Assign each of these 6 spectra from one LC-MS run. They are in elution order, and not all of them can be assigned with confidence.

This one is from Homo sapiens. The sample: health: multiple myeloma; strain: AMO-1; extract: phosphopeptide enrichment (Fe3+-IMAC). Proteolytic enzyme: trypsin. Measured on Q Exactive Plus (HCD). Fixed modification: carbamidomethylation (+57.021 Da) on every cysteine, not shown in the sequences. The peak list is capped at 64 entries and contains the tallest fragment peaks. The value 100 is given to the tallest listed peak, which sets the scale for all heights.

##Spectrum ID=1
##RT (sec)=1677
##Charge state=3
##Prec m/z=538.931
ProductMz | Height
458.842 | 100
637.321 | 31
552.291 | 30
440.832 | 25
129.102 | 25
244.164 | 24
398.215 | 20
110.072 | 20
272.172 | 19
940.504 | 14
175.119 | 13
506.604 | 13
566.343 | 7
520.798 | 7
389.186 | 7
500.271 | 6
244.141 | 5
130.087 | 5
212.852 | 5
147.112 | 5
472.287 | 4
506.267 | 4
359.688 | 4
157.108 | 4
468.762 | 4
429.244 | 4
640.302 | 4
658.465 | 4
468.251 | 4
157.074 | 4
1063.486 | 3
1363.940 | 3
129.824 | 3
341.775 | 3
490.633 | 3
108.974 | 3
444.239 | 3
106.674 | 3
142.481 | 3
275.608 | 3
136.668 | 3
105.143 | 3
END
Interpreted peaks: y1-H2O 129.102 | y1-NH3 130.087 | y1 147.112 | b2 244.141 | y2 244.164 | b8-H2O++ 359.688 | b4 398.215 | precursor-H3PO4+++ 506.267 | b6 552.291 | y5-H3PO4 566.343 | b13-H3PO4++ 637.321 | y9 1063.486
Top hit: RSPGPGPSQSPRS(ph)PK, probability 0.75; alternatively RSPGPGPSQS(ph)PRSPK, probability 0.10; alternatively RSPGPGPS(ph)QSPRSPK, probability 0.05
Measured neutral mass: 1613.771 Da

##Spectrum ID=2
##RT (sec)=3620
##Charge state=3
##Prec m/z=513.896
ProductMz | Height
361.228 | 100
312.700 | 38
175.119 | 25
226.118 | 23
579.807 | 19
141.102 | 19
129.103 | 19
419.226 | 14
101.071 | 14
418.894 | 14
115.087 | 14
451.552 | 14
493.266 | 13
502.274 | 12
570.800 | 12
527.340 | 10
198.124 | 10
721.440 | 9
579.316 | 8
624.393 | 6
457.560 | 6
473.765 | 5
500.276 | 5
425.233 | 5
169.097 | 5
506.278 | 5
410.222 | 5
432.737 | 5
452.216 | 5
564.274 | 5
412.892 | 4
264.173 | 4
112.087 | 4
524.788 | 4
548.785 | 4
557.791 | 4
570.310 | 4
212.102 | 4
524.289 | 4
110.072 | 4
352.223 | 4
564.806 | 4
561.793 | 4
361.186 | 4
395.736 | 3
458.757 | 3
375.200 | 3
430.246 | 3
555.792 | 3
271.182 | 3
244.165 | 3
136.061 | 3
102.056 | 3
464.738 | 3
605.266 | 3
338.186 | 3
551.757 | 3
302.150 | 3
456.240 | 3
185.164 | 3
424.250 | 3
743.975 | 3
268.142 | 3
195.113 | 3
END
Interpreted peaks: immonium Q 101.071 | immonium R-NH3 112.087 | a2 141.102 | b2 169.097 | y1 175.119 | y4++ 264.173 | y5++ 312.700 | y6++ 361.228 | y7-H3PO4++ 395.736 | y4 527.340 | y5 624.393 | y6 721.440
Top hit: APQT(ph)SSS(ph)PPPVRR, probability 0.45; alternatively APQTS(ph)SS(ph)PPPVRR, probability 0.35; alternatively APQTSS(ph)S(ph)PPPVRR, probability 0.10
Measured neutral mass: 1538.666 Da

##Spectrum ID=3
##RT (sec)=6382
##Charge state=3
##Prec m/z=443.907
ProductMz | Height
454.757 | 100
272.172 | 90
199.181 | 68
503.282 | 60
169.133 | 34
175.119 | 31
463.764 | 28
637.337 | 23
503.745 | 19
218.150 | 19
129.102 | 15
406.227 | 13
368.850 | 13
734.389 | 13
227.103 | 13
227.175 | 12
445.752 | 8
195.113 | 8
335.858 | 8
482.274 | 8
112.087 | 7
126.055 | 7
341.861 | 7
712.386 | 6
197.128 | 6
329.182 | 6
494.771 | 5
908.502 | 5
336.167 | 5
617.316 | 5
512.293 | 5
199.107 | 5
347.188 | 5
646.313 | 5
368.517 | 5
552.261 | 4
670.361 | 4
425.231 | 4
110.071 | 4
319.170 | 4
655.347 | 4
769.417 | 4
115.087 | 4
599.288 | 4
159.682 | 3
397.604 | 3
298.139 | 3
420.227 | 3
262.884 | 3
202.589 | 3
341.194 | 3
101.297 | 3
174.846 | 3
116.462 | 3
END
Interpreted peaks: immonium R-NH3 112.087 | internal PV-CO 169.133 | y1 175.119 | internal PP 195.113 | internal PV 197.128 | a2 199.181 | b2 227.175 | y2 272.172 | y4++ 298.139 | y9+++ 336.167 | y3-H3PO4 341.194 | y10+++ 368.517 | y8-H3PO4++ 406.227 | y9-H3PO4++ 454.757 | y10-H3PO4++ 503.282 | y9++ 503.745 | y7-H3PO4 712.386 | y9-H3PO4 908.502
Top hit: LLPPVGTGRS(ph)PR, probability 0.98
Calculated mass: 1328.6966 Da | Measured neutral mass: 1328.699 Da

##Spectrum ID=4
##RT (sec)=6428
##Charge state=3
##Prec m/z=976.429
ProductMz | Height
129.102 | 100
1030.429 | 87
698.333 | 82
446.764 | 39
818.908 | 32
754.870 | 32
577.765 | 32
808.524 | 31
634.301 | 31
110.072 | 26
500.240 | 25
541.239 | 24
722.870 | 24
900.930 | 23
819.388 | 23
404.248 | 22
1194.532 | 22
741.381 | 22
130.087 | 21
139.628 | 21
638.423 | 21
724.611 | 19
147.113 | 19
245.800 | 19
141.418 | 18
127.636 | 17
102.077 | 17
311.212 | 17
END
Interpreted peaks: immonium H 110.072 | y1-H2O 129.102 | y1-NH3 130.087 | y1 147.113 | y3 404.248 | internal PQHH 500.240 | y5 634.301 | b13++ 698.333 | b7 741.381 | b14++ 754.870 | b15++ 818.908 | y9-H3PO4 1030.429
Top hit: AGIPQHHPPM(ox)AQNLQYPDDS(ph)DDEKK, probability 0.90
Calculated mass: 2926.2593 Da | Measured neutral mass: 2926.265 Da

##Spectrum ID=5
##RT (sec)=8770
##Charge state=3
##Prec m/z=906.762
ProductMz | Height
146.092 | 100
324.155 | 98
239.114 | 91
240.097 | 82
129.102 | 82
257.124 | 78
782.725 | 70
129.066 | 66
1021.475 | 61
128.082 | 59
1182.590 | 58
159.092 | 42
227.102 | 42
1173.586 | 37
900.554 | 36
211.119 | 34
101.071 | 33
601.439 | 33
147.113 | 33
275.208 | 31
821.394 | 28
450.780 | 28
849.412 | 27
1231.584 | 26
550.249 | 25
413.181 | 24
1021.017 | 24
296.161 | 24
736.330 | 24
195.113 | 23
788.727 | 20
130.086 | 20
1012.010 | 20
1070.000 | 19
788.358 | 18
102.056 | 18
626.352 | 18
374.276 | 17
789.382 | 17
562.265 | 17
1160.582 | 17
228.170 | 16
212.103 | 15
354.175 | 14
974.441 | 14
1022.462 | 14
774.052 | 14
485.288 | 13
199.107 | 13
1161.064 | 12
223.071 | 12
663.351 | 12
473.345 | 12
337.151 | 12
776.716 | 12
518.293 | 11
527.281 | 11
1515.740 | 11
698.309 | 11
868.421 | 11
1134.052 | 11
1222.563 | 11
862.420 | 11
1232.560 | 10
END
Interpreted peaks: a1 101.071 | immonium E 102.056 | y1-H2O 129.102 | y1-NH3 130.086 | y1 147.113 | immonium W 159.092 | internal PP 195.113 | internal PE-CO 199.107 | internal PE 227.102 | internal KV 228.170 | b2-H2O 239.114 | b2-NH3 240.097 | b2 257.124 | y2 275.208 | internal PPE 324.155 | b3-NH3 337.151 | b3 354.175 | y3 374.276 | internal PEW 413.181 | y8++ 450.780 | y4 473.345 | y9-H3PO4++ 485.288 | internal PSDKV 527.281 | internal PPEPE 550.249 | b5-H2O 562.265 | y5 601.439 | internal PSDKVV 626.352 | internal PPEPEW 736.330 | b7-H2O 788.358 | y8 900.554 | b8-H2O 974.441 | y19-H3PO4++ 1021.017 | y18++ 1021.475 | y19++ 1070.000 | y21-H3PO4++ 1134.052 | y22-H3PO4++ 1182.590 | y22-H2O++ 1222.563 | y22++ 1231.584
Top hit: QQPPEPEWIGDGESTS(ph)PSDKVVKK, probability 0.90; alternatively QQPPEPEWIGDGES(ph)TSPSDKVVKK, probability 0.05
Calculated mass: 2717.2586 Da | Measured neutral mass: 2717.264 Da

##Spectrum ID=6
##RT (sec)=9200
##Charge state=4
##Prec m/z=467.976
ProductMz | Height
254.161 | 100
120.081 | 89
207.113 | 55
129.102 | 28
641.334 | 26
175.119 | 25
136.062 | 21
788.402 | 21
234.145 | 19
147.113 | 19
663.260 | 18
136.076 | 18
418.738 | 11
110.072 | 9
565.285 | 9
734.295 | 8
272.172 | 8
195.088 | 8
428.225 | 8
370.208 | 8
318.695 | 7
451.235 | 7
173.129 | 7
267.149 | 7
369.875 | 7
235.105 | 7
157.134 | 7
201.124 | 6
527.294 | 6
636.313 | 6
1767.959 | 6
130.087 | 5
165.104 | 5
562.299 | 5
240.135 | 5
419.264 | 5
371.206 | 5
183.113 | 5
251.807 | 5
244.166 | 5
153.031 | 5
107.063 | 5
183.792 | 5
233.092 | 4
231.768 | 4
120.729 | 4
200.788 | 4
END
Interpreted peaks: immonium H 110.072 | immonium F 120.081 | y1-H2O 129.102 | y1-NH3 130.087 | y1 147.113 | internal IS-CO 173.129 | internal IS-H2O 183.113 | internal GH 195.088 | internal IS 201.124 | internal SF-CO 207.113 | y2 234.145 | internal SF 235.105 | b2 254.161 | y3 371.206 | y4 428.225 | y5 527.294 | b5-H3PO4 565.285 | y6 641.334 | b5 663.260 | b6 734.295 | y7 788.402
Top hit: RPS(ph)QNAISFFNVGHSK, probability 0.99
Calculated mass: 1867.8730 Da | Measured neutral mass: 1867.875 Da